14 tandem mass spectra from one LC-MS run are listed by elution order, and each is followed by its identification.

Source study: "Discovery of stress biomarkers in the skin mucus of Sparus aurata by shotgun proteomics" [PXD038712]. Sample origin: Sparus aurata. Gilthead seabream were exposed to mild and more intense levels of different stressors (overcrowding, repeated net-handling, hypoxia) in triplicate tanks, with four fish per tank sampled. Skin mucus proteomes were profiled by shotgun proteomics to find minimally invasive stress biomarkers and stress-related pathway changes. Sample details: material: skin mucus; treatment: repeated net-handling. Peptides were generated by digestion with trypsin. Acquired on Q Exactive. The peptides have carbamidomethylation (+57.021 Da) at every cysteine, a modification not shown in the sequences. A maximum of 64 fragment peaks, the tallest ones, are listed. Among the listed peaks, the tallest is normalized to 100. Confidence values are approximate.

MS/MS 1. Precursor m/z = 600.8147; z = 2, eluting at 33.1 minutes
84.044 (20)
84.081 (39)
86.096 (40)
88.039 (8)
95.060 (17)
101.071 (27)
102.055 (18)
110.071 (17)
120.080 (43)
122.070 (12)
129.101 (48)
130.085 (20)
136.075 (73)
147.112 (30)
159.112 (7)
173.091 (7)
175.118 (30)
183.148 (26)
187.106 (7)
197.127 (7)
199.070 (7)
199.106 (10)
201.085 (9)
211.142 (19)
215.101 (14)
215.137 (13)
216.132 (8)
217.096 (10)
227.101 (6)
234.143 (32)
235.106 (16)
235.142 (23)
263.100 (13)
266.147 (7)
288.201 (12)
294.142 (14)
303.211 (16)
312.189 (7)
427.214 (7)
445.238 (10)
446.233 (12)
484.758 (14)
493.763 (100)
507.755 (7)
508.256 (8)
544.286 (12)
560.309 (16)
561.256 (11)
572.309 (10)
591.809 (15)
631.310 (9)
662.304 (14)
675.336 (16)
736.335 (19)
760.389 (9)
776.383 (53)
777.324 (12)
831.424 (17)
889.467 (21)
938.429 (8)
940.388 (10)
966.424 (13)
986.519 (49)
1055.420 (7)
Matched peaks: 493.763 y8++; 776.383 y6; 986.519 y8; 86.096 immonium L/I; 84.081 immonium K-NH3; 175.118 y1; 101.071 immonium Q; 889.467 y7; 84.044 immonium E-H2O; 102.055 immonium E; 675.336 y5; 560.309 y4; 303.211 y2; 591.809 parent-H2O++; 484.758 y8-H2O++; 215.101 b2; 294.142 b3-H2O; 544.286 y9++; 445.238 y7++; 88.039 immonium D; 312.189 internal TPL; 187.106 a2; 427.214 internal PLTD
Likeliest peptide: [+42.0106]-ATPLTDQEKR [near certain]

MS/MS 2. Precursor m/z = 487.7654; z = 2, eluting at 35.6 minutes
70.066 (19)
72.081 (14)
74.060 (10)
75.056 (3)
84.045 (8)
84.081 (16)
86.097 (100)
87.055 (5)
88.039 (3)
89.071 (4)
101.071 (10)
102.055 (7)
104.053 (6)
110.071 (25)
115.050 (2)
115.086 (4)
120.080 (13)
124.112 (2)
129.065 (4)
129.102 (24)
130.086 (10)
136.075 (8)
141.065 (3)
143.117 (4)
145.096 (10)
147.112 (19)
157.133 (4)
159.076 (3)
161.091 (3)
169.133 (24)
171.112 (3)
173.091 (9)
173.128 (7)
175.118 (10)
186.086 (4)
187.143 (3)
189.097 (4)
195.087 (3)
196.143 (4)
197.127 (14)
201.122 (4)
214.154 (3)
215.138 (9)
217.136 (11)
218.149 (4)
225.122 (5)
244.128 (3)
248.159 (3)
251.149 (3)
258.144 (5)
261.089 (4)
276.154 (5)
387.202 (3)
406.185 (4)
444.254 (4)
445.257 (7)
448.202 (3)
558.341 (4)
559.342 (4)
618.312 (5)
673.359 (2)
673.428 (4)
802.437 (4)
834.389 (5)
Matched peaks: 86.097 immonium L/I; 74.060 a1; 145.096 a2; 175.118 y1; 173.091 b2; 84.045 immonium E-H2O; 102.055 immonium E; 87.055 immonium N; 618.312 y5; 802.437 y7; 244.128 b3
Likeliest peptide: TAALNSLER [very likely]

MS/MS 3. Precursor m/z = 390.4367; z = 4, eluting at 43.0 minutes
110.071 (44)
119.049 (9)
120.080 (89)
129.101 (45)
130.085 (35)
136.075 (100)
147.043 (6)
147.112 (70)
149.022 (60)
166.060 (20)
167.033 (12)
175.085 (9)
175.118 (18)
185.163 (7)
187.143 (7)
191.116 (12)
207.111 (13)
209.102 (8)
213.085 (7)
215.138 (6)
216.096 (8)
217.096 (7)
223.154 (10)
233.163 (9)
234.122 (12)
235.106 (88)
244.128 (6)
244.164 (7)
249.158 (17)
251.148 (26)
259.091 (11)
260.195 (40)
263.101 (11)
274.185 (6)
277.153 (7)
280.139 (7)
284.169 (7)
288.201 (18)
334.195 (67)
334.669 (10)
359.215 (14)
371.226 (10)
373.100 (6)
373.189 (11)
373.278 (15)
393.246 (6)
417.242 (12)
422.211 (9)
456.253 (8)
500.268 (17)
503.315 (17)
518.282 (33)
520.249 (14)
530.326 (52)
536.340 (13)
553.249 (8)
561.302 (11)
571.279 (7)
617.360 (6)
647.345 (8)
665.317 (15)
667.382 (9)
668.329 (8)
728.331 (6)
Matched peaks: 136.075 immonium Y; 120.080 immonium F; 235.106 b2; 147.112 y1; 129.101 y1-H2O; 110.071 immonium H; 130.085 y1-NH3; 207.111 a2; 334.669 y6++; 456.253 y4; 668.329 y6; 280.139 internal AAH; 571.279 y5; 217.096 b2-H2O; 284.169 y2
Likeliest peptide: YAAHVSFDPDTAHK [very likely]

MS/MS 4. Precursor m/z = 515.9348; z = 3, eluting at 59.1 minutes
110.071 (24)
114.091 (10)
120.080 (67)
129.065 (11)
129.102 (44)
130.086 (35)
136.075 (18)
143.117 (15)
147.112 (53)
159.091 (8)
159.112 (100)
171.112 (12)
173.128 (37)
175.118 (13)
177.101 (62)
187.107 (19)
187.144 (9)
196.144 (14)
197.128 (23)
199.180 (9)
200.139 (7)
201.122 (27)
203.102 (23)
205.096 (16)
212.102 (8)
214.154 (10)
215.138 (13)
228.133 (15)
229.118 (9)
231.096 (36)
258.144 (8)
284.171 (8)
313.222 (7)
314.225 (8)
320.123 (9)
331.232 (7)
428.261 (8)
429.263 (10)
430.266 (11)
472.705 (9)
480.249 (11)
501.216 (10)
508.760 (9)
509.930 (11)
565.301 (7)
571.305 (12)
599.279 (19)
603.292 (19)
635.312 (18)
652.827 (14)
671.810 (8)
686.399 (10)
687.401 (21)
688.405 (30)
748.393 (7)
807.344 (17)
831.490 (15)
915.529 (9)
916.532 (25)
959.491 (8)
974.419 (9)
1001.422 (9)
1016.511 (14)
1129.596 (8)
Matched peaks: 159.112 a2; 147.112 y1; 129.102 y1-H2O; 130.086 y1-NH3; 110.071 immonium H; 187.107 b2; 635.312 y5; 136.075 immonium Y; 1016.511 y9; 509.930 parent-H2O+++; 480.249 y8++; 508.760 y9++; 1129.596 y10; 959.491 y8; 284.171 y2; 748.393 y6; 565.301 y10++
Likeliest peptide: SVTELGPNLSYTHK [near certain]

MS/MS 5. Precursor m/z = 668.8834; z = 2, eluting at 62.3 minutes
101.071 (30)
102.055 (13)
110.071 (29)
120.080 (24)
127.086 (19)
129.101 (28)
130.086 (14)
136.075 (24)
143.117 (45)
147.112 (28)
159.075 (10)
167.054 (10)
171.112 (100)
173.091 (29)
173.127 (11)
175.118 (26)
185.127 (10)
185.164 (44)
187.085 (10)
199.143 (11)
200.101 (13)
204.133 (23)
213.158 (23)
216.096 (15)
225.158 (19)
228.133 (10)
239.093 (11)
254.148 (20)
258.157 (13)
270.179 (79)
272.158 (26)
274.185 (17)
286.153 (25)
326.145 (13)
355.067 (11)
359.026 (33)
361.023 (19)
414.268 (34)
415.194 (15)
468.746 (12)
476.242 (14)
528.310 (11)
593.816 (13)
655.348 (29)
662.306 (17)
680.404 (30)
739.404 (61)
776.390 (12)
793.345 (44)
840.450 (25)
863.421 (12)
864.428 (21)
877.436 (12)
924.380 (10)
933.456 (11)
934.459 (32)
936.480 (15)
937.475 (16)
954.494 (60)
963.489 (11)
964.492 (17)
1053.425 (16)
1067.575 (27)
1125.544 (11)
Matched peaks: 171.112 b2; 270.179 b3; 739.404 y7; 954.494 y9; 143.117 a2; 414.268 y4; 129.101 y1-H2O; 147.112 y1; 1067.575 y10; 840.450 y8; 204.133 y2; 937.475 y9-NH3; 936.480 y9-H2O; 130.086 y1-NH3; 326.145 internal PNN; 468.746 y9-H2O++; 528.310 y5
Likeliest peptide: AVVINTPNNPIGK [near certain]

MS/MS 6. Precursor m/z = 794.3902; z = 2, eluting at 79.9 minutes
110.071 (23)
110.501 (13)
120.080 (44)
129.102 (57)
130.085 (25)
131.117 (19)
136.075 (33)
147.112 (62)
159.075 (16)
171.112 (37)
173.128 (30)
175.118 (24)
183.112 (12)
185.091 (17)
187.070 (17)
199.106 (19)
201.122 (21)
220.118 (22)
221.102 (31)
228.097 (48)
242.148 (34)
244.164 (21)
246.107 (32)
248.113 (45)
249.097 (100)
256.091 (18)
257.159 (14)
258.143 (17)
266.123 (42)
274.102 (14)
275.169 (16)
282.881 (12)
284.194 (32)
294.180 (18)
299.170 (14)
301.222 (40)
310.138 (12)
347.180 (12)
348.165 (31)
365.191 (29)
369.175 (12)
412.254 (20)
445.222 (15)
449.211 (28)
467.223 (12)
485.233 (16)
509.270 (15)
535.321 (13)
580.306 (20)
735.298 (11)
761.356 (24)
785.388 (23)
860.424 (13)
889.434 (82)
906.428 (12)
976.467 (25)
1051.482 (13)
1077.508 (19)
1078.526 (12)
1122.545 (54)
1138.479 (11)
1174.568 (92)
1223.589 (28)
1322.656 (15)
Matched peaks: 249.097 b2-NH3; 147.112 y1; 129.102 y1-H2O; 1122.545 y9; 248.113 b2-H2O; 120.080 immonium F; 266.123 b2; 348.165 b3-NH3; 365.191 b3; 449.211 b4-NH3; 1223.589 y10; 130.085 y1-NH3; 785.388 parent-H2O++; 110.071 immonium H; 258.143 y2-NH3; 275.169 y2; 1322.656 y11; 257.159 y2-H2O; 535.321 y4; 347.180 b3-H2O; 735.298 internal PEMTEF
Likeliest peptide: QHVTPEMTEFLQK [very likely]
Likely co-fragmented peptide: LGLQPTSPPDASQFK [z=2] - 171.112 b2; 284.194 b3; 294.180 y2; 412.254 b4; 509.270 y4; 580.306 y5; 889.434 y8; 976.467 y9; 1077.508 y10; 1174.568 y11

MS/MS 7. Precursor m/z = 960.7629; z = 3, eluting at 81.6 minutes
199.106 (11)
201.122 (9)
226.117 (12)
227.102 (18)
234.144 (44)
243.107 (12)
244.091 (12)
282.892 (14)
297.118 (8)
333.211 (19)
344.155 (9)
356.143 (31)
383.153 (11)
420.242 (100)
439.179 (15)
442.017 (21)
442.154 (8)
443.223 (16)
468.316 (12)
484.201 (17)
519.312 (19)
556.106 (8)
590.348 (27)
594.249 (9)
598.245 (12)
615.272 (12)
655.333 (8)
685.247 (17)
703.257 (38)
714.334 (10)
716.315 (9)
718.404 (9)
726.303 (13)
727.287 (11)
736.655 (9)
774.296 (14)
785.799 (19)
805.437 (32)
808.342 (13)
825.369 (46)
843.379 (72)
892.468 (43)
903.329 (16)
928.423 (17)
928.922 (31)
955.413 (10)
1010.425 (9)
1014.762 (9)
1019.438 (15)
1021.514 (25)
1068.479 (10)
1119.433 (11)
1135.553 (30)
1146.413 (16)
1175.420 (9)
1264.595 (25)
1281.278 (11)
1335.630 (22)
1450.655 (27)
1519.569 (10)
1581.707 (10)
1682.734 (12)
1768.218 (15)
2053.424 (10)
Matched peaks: 420.242 y4; 843.379 b8; 825.369 b8-H2O; 234.144 y2; 892.468 y9; 703.257 internal PEETMD; 805.437 y8; 356.143 internal PEE; 1135.553 y11; 590.348 y6; 1450.655 y14; 1021.514 y10; 1264.595 y12; 1335.630 y13; 333.211 y3; 519.312 y5; 227.102 internal PE; 484.201 b5-H2O; 443.223 internal TQNV; 1019.438 y19++; 726.303 b7-H2O; 244.091 internal EN; 1682.734 y16; 243.107 internal QN; 199.106 internal PE-CO; 727.287 b7-NH3; 383.153 b4-H2O; 1581.707 y15; 344.155 internal TQN; 718.404 y7; 201.122 a2
Likeliest peptide: EVGDTQNVPEETMDAENESSQAVSVSK [near certain]

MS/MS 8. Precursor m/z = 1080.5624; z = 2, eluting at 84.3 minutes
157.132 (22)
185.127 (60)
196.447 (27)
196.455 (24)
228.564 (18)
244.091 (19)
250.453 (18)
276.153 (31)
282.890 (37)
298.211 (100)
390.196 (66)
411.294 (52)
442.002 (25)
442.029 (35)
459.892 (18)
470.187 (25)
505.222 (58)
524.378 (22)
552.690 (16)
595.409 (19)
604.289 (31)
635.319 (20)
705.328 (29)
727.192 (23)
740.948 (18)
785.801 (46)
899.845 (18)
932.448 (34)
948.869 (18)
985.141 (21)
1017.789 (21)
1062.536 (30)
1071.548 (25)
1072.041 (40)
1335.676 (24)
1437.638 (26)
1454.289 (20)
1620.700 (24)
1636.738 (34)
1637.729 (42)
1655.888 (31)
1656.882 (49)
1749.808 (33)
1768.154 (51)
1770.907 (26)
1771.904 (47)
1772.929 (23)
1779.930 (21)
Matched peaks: 298.211 b3; 390.196 y3; 185.127 b2; 505.222 y4; 411.294 b4; 1656.882 b16 M+1; 1771.904 b17 M+1; 1637.729 y15 M+1; 1072.041 parent-NH3++; 1636.738 y15; 1749.808 y16; 604.289 y5; 276.153 y2; 1655.888 b16; 705.328 y6; 1437.638 y13; 1770.907 b17; 1071.548 parent-H2O++; 157.132 a2; 524.378 b5; 244.091 internal NE; 595.409 b6
Likeliest peptide: ALLLLAQGSRDESTTVDNEK [near certain]

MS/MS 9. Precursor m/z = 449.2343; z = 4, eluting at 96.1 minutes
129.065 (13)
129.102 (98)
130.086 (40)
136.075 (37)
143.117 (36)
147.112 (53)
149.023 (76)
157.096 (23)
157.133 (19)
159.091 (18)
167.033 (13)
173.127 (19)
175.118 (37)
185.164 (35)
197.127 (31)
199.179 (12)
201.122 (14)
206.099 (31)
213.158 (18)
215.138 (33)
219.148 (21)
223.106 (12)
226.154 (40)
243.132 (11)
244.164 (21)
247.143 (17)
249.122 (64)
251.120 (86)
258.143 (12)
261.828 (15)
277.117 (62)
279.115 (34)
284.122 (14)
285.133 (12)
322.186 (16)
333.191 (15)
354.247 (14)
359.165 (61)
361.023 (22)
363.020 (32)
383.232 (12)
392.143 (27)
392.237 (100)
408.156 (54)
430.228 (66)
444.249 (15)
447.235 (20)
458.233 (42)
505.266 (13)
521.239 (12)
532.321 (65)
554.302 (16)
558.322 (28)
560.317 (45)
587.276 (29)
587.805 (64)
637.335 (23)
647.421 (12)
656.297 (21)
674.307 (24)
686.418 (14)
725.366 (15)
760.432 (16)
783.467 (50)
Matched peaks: 392.237 y7++; 129.102 y1-H2O; 251.120 a2; 430.228 y4; 587.805 y10++; 408.156 b3; 147.112 y1; 783.467 y7; 130.086 y1-NH3; 279.115 b2; 558.322 y5; 392.143 internal FED; 637.335 y11++; 261.828 y7+++; 354.247 internal PKK; 686.418 y6; 284.122 internal PGE; 505.266 y9-H2O++; 383.232 y7-H2O++; 258.143 y2-H2O; 521.239 b4
Likeliest peptide: MFEIVFEDPKKPGEK [near certain]

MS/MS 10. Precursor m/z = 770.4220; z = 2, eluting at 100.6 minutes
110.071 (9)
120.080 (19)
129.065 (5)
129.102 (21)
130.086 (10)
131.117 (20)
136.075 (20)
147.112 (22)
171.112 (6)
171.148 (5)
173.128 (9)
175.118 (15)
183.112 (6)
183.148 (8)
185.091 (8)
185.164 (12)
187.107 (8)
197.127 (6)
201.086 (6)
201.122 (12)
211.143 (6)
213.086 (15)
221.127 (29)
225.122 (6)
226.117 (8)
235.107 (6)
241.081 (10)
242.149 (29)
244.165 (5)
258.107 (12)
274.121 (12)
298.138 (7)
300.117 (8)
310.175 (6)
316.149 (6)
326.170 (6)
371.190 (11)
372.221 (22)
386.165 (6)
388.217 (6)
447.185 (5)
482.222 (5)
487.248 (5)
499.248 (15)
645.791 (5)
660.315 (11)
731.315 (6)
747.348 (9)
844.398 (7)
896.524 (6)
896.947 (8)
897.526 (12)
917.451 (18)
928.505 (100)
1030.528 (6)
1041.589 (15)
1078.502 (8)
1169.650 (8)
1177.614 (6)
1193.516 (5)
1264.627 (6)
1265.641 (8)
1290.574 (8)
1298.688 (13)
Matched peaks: 928.505 y8; 242.149 b2; 175.118 y1; 499.248 b4; 1041.589 y9; 1298.688 y11; 371.190 b3; 1169.650 y10; 298.138 internal EVS-H2O; 225.122 b2-NH3; 326.170 internal PEV; 386.165 internal QEQ; 316.149 internal EVS; 482.222 b4-NH3
Likeliest peptide: LQEQIPEVSEIVR [very likely]
Likely co-fragmented peptide: LCSFLGLSPSAEEK [z=2] - 147.112 y1; 274.121 b2; 660.315 y6; 747.348 y7; 917.451 y9; 1264.627 y12

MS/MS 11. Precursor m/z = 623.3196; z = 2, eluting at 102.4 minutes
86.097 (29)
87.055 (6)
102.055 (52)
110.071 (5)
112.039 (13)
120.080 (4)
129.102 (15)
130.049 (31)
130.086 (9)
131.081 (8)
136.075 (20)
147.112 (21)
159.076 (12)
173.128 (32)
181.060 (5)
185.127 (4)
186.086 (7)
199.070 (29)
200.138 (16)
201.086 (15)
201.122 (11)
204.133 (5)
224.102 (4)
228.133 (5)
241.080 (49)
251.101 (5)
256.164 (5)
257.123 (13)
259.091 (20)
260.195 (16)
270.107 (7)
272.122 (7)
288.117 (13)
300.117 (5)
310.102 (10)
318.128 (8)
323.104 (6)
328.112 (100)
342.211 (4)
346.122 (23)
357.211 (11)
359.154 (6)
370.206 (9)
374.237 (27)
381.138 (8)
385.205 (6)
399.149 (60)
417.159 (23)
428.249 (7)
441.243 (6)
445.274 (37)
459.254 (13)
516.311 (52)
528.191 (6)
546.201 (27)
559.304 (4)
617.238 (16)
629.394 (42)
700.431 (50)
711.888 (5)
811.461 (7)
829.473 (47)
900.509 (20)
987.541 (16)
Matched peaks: 328.112 b3-H2O; 399.149 b4-H2O; 102.055 a1; 516.311 y5; 700.431 y7; 241.080 b2-H2O; 829.473 y8; 629.394 y6; 445.274 y4; 130.049 b1; 86.097 immonium L/I; 374.237 y3; 546.201 b5; 346.122 b3; 417.159 b4; 147.112 y1; 900.509 y9; 259.091 b2; 617.238 b6; 200.138 internal NL-CO; 987.541 y10; 260.195 y2; 129.102 y1-H2O; 201.086 internal AE; 257.123 internal AAN; 288.117 internal ESA; 159.076 internal SA; 357.211 y3-NH3; 130.086 y1-NH3; 370.206 internal LAAN; 131.081 internal SA-CO; 318.128 a3; 272.122 internal AEA; 186.086 internal AN; 811.461 y8-H2O; 270.107 internal ESA-H2O; 428.249 y4-NH3; 385.205 internal AEAL; 87.055 immonium N; 528.191 b5-H2O; 359.154 internal SAEA; 228.133 internal NL; 256.164 internal ALA; 185.127 internal AL
Likeliest peptide: [+42.0106]-SESAEALAANLK [near certain]

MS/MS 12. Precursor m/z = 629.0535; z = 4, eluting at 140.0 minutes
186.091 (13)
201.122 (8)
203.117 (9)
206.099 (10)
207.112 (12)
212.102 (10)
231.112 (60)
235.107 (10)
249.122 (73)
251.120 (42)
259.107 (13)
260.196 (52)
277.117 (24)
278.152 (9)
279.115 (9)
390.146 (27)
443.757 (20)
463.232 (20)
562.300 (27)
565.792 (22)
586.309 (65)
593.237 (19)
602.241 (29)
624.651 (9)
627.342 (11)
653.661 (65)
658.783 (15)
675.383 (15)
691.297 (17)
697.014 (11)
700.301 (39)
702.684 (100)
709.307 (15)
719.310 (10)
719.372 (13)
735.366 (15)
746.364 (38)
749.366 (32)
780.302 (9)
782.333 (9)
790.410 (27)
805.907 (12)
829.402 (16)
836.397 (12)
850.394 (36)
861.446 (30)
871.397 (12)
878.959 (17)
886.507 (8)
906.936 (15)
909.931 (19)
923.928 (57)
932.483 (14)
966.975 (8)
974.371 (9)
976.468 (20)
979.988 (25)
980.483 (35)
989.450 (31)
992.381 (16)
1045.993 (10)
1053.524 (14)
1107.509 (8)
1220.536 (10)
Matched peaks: 702.684 y17+++; 249.122 a2; 653.661 y16+++; 586.309 y14+++; 260.196 y2; 251.120 internal FM-CO; 746.364 y18+++; 980.483 y16++ M+1; 390.146 b3-H2O; 979.988 y16++; 277.117 b2; 565.792 y9++; 443.757 y7++; 878.959 y14++; 735.366 y12-H2O++; 1053.524 y17++; 259.107 b2-H2O; 207.112 internal FS-CO; 235.107 internal FS; 279.115 internal FM; 624.651 y15+++; 886.507 y7
Likeliest peptide: EFMFSDLRELDEDNIRNELK [very likely]

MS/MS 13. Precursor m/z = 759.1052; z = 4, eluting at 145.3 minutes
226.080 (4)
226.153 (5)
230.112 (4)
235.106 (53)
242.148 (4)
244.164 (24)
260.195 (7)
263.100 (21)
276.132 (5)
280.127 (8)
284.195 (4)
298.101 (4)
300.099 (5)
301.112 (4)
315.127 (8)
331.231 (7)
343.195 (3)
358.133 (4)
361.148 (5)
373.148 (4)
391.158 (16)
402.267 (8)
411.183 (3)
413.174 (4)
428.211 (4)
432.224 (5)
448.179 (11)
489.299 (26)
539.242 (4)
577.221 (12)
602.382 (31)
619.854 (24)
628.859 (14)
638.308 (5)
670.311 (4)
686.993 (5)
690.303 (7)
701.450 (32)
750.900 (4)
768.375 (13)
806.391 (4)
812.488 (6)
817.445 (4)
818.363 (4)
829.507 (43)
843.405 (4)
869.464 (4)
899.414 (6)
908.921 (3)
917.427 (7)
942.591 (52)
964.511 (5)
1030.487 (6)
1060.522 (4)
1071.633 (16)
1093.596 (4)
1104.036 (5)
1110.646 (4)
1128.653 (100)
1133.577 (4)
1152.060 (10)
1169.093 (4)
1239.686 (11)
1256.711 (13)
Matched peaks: 244.164 y2; 768.375 y20+++; 1152.060 y20++; 964.511 y8; 226.153 y2-H2O; 358.133 b4; 817.445 y7; 806.391 y21+++; 301.112 b3
Likeliest peptide: GDQGMQNPSGQMDRPVSFHFLESMLPK [very likely]

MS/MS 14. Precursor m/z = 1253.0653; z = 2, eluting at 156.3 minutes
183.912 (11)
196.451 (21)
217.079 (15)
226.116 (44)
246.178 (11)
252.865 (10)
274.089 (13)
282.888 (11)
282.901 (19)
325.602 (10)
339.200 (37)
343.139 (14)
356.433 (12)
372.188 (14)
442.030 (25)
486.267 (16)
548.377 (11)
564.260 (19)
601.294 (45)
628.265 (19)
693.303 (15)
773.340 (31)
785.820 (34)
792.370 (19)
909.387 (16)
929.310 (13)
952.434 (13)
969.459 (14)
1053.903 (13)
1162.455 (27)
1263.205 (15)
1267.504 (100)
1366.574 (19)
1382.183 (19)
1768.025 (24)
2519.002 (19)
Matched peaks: 1267.504 y11; 601.294 internal PQLFD; 339.200 internal PQL; 792.370 b7; 1366.574 y12; 564.260 b5; 486.267 internal PQLF; 693.303 b6; 217.079 y2-H2O; 929.310 y8
Likeliest peptide: GLTYEEVISFVPQLFDGDEMES [very likely]